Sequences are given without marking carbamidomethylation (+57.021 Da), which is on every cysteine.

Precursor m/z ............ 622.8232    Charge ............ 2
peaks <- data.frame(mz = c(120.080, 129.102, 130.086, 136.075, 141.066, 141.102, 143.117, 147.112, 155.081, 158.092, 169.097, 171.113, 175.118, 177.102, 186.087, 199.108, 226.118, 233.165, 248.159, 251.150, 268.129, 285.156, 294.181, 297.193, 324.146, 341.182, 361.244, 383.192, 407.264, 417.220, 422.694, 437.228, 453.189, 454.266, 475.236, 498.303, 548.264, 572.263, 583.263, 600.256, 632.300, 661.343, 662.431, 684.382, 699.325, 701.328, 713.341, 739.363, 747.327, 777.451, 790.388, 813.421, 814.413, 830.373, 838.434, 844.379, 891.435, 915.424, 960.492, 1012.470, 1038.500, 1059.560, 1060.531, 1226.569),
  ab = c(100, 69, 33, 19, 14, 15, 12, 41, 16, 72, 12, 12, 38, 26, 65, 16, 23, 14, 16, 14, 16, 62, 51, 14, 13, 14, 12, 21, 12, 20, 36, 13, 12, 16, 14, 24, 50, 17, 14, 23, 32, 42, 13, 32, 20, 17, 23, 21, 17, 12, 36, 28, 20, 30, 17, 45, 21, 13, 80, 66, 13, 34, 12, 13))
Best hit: NAVFEWHITK, probability 99%
Mods: none | Formula: C59H85N15O15 | Precursor mass error: -2.5 ppm | Intensity explained: 42% | Bonds covered: 8 of 9 | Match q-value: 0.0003 | Species: Homo sapiens | Residues whose order the peaks leave open: N1-A2
Annotation: 120.080 is imm F, 960.492 is y7, 158.092 is a2, 129.102 is y1-H2O, 186.087 is b2, 285.156 is b3, 147.112 is y1, 1059.560 is y8, 130.086 is y1-NH3, 684.382 is y5, 813.421 is y6, 498.303 is y4, 600.256 is int(FEWH), 248.159 is y2, 268.129 is b3-NH3, 437.228 is int(WHI), 453.189 is int(EWH), 361.244 is y3

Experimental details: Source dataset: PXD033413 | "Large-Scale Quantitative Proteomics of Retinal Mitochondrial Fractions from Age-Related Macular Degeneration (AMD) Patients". The origin of the sample is Homo sapiens. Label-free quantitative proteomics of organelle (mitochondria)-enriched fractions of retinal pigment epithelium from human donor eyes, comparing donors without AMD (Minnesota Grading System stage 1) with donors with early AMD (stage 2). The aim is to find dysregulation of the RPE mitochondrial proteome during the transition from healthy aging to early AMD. The sample: material: retinal pigment epithelium, organelle-enriched fraction; clinical group: no AMD (Minnesota Grading System stage 1). Proteins were proteolysed with trypsin. Spectra were acquired on Orbitrap Fusion Lumos.